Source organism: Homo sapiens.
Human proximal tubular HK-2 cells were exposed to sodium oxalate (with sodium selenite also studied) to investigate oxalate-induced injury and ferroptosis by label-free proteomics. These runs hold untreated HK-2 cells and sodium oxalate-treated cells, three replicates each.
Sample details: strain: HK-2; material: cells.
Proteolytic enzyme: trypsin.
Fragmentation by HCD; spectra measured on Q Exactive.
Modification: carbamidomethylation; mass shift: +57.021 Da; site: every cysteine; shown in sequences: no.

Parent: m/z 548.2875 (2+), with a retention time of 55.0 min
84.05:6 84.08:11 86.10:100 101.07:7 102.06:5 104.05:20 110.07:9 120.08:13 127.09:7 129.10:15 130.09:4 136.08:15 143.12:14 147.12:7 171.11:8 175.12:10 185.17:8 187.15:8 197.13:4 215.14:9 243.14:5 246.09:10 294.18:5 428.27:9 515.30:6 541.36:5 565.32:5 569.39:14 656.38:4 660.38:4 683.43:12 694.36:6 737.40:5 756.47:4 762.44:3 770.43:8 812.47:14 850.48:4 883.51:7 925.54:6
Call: MNINTDIFK (prob. 0.70); alternatively something else (prob. 0.30)
Assignments: 84.08 [imm K-NH3], 86.10 [imm L/I], 104.05 [imm M], 120.08 [imm F], 129.10 [y1-H2O+], 130.09 [y1-NH3+], 147.12 [y1+], 246.09 [b2+], 294.18 [y2+], 737.40 [y6+], 850.48 [y7+]